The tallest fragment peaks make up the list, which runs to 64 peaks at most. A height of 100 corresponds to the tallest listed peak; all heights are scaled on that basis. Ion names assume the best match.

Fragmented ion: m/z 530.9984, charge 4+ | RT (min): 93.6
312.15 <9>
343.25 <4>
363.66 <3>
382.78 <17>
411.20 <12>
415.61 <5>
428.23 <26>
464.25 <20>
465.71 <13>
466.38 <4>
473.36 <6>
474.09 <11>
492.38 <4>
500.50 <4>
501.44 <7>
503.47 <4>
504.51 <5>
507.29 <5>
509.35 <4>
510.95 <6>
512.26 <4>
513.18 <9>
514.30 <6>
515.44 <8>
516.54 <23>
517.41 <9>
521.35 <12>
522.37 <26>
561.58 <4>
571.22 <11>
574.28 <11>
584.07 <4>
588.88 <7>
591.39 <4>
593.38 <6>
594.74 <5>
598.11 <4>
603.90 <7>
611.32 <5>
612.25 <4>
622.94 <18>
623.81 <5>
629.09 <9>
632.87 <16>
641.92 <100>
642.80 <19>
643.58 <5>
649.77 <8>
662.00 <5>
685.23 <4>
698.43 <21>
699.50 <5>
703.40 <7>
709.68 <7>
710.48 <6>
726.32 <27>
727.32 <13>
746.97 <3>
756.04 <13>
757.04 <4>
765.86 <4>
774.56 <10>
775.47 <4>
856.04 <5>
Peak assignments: 312.15 [y2] | 411.20 [y3] | 428.23 [y10³⁺] | 464.25 [b4] | 512.26 [b9²⁺] | 574.28 [y4] | 611.32 [b5] | 629.09 [y15³⁺] | 632.87 [y10-H2O²⁺] | 641.92 [y10²⁺] | 698.43 [y11²⁺] | 703.40 [y5] | 726.32 [b6] | 727.32 [b6 M+1] | 756.04 [y12²⁺] | 774.56 [b13²⁺]
ID: HVINFDLPSDIEEYVHR and a calcium ion in place of two protons (+37.947 Da), position not fixed by the fragments (0.90)

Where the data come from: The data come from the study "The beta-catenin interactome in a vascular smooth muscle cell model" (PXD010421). Organism of origin: Rattus norvegicus. Conditions of this sample: strain: A10 (ATCC CRL-1476); material: aortic vascular smooth muscle cells; medium: high glucose DMEM with 10% fetal bovine serum; treatment: rabbit serum control pull-down; extract: immunoprecipitate eluate. Enzyme: trypsin. Instrument and fragmentation method: LTQ Orbitrap Elite, CID. The fragment scans are low resolution (about ±0.5 m/z).